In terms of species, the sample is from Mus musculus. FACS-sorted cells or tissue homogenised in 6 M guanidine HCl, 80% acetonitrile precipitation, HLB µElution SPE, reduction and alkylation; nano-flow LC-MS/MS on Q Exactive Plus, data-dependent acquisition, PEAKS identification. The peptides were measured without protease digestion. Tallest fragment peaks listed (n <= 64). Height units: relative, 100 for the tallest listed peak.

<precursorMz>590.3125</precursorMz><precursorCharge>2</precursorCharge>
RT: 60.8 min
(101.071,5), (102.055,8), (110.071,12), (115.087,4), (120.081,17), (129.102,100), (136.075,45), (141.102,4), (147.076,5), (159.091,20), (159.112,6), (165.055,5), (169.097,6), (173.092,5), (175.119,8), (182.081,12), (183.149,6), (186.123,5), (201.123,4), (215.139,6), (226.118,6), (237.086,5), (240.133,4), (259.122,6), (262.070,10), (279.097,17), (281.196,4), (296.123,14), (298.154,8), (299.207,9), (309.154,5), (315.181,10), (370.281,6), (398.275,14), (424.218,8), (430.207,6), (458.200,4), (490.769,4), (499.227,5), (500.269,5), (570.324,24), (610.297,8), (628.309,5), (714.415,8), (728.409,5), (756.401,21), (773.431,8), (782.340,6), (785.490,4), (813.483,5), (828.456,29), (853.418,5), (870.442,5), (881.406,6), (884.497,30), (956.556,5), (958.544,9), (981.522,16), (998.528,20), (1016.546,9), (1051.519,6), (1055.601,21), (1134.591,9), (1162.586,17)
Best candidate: KGIVGDWKNY 99%
Modifications: none | Elemental formula: C55H82N14O15 | Error: +1.7 ppm | Cleavages seen: 8 of 9 | From protein: Sulfotransferase 1B1 (Sult1b1, Q9QWG7) | Location: 259-268 | Species: Mus musculus | Stretches of unproven order: G5-D6
Fragment ions:
(101.071,5) <?>, (102.055,8) <?>, (110.071,12) <?>, (115.087,4) <?>, (120.081,17) <?>, (129.102,100) <?>, (136.075,45) <Imm-Y>, (141.102,4) <?>, (147.076,5) <?>, (159.091,20) <Imm-W>, (159.112,6) <?>, (165.055,5) <?>, (169.097,6) <b2-NH3>, (173.092,5) <?>, (175.119,8) <?>, (182.081,12) <y1>, (183.149,6) <?>, (186.123,5) <b2>, (201.123,4) <?>, (215.139,6) <?>, (226.118,6) <?>, (237.086,5) <?>, (240.133,4) <?>, (259.122,6) <?>, (262.070,10) <?>, (279.097,17) <y2-NH3>, (281.196,4) <b3-H2O>, (296.123,14) <y2>, (298.154,8) <?>, (299.207,9) <b3>, (309.154,5) <?>, (315.181,10) <internal-WK>, (370.281,6) <a4>, (398.275,14) <b4>, (424.218,8) <y3>, (430.207,6) <internal-DWK>, (458.200,4) <internal-VGDW>, (490.769,4) <b9-H2O++>, (499.227,5) <?>, (500.269,5) <?>, (570.324,24) <b6>, (610.297,8) <y4>, (628.309,5) <?>, (714.415,8) <?>, (728.409,5) <a7>, (756.401,21) <b7>, (773.431,8) <?>, (782.340,6) <y6>, (785.490,4) <?>, (813.483,5) <?>, (828.456,29) <?>, (853.418,5) <?>, (870.442,5) <?>, (881.406,6) <y7>, (884.497,30) <b8>, (956.556,5) <?>, (958.544,9) <?>, (981.522,16) <b9-NH3>, (998.528,20) <?>, (1016.546,9) <?>, (1051.519,6) <y9>, (1055.601,21) <?>, (1134.591,9) <?>, (1162.586,17) <?>